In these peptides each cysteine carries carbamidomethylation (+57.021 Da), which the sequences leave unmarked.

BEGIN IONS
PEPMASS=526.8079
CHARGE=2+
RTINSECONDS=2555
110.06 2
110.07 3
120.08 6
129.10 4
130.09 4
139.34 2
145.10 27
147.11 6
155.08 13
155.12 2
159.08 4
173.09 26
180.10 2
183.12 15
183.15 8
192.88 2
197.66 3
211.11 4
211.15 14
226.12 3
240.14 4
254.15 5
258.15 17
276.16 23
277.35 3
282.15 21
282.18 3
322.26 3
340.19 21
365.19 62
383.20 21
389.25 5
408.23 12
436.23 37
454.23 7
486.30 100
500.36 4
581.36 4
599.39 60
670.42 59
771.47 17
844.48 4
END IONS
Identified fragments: 129.10 y1-H2O | 130.09 y1-NH3 | 145.10 internal-AT-CO | 147.11 y1 | 155.08 internal-AT-H2O | 173.09 internal-AT | 183.12 a2 | 183.15 internal-LP-CO | 211.11 b2 | 211.15 internal-LP | 254.15 a3 | 258.15 y2-H2O | 276.16 y2 | 282.15 b3 | 340.19 internal-PLE | 365.19 b4-H2O | 383.20 b4 | 389.25 y3 | 436.23 b5-H2O | 454.23 b5 | 486.30 y4 | 599.39 y5 | 670.42 y6 | 771.47 y7
Candidate: [Gln->pyro-Glu]-QVATALPLEK (99%)
PTMs: cyclisation to pyroglutamate on the N-terminus; Formula: C48H81N11O15; Calculated monoisotopic mass: 1051.5914 Da; Cleavages seen: 8 of 9; Organism: Homo sapiens; Measured neutral mass: 1051.601 Da; Residues whose order the peaks leave open: Q1-V2

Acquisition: The sample was prepared from Homo sapiens. The proteins had been digested by trypsin. Fragmentation was carried out by HCD.